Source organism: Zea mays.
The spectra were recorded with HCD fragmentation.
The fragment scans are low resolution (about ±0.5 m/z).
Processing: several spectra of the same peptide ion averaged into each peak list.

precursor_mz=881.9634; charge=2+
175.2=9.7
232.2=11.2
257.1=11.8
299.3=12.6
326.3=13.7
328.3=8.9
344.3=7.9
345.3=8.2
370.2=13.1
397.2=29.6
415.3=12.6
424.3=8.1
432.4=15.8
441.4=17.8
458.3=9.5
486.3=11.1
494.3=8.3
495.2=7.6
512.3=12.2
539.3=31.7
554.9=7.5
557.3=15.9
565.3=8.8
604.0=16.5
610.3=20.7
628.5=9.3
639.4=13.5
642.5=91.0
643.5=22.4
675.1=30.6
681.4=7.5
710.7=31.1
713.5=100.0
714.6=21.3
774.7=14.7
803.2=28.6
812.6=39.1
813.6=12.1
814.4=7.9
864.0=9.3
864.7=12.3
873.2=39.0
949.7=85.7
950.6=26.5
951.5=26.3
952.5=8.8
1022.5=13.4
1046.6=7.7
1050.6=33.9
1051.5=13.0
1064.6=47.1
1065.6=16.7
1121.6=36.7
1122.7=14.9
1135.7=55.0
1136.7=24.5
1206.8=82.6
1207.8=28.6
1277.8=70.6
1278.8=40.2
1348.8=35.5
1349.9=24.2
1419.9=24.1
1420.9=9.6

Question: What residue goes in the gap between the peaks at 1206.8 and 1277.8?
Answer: With a residue mass of 71.0, alanine (A) matches the gap of 71.0.

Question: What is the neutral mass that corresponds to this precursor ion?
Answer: In daltons, 1761.912, from (m/z − 1.00728) × 2.

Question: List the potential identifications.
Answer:
1) GTGGAAAAAADHVAPISLGR | 99%

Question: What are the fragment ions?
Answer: 175.2 [y1]; 232.2 [y2]; 326.3 [b5-H2O]; 328.3 [y3-NH3]; 344.3 [b5]; 345.3 [y3]; 397.2 [b6-H2O]; 415.3 [b6]; 432.4 [y4]; 458.3 [a7]; 486.3 [b7]; 539.3 [b8-H2O]; 557.3 [b8]; 604.0 [y12²⁺]; 610.3 [b9-H2O]; 628.5 [b9]; 639.4 [y13²⁺]; 642.5 [y6]; 643.5 [y6 M+1]; 675.1 [y14²⁺]; 681.4 [b10-H2O]; 710.7 [y15²⁺]; 713.5 [y7]; 714.6 [y7 M+1]; 774.7 [y17²⁺]; 803.2 [y18²⁺]; 812.6 [y8]; 813.6 [y8 M+1]; 814.4 [b11]; 873.2 [precursor-H2O²⁺]; 949.7 [y9]; 950.6 [y9 M+1]; 951.5 [b12]; 952.5 [b12 M+1]; 1046.6 [y10-H2O]; 1050.6 [b13]; 1051.5 [b13 M+1]; 1064.6 [y10]; 1065.6 [y10 M+1]; 1121.6 [b14]; 1122.7 [b14 M+1]; 1135.7 [y11]; 1136.7 [y11 M+1]; 1206.8 [y12]; 1207.8 [y12 M+1]; 1277.8 [y13]; 1278.8 [y13 M+1]; 1348.8 [y14]; 1349.9 [y14 M+1]; 1419.9 [y15]; 1420.9 [y15 M+1]

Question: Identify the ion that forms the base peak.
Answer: The m/z 713.5 peak is y7, meaning the last 7 residues (APISLGR), charge 1+.

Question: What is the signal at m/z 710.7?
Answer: m/z 710.7: y15²⁺, the last 15 residues (AAAAADHVAPISLGR), charge 2+.

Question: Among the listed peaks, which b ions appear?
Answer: b5, b6, b7, b8, b9, b11, b12, b13 and b14.